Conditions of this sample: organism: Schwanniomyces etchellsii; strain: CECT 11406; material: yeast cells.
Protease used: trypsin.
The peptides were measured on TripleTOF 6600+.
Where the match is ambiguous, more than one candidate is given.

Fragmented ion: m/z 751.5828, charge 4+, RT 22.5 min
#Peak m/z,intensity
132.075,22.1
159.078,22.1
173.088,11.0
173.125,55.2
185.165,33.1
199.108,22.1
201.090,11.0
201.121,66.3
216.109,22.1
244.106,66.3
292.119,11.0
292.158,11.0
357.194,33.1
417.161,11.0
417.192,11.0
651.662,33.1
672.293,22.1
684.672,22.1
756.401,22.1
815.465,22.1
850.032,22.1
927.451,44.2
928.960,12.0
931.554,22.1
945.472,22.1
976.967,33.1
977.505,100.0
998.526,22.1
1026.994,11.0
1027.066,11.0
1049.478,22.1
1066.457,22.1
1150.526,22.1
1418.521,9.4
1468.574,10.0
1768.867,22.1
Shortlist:
1. GWLVGEDDYGNKYYETDAPEEIHM[Oxidation]R | probable
PTMs: oxidation on M24
Formula: C132H187N33O46S
Intensity explained: 26%
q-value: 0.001
Stretches of unproven order: G1-W2, G5-D8, Y9-Y14, E15-A18, P19-R25
Marked peaks: 927.451 = y7+ | 672.293 = y11++ | 1066.457 = y17++ | 850.032 = y21+++ | 244.106 = b2+ | 357.194 = b3+ | 216.109 = a2+ | 417.161 = internal ETDA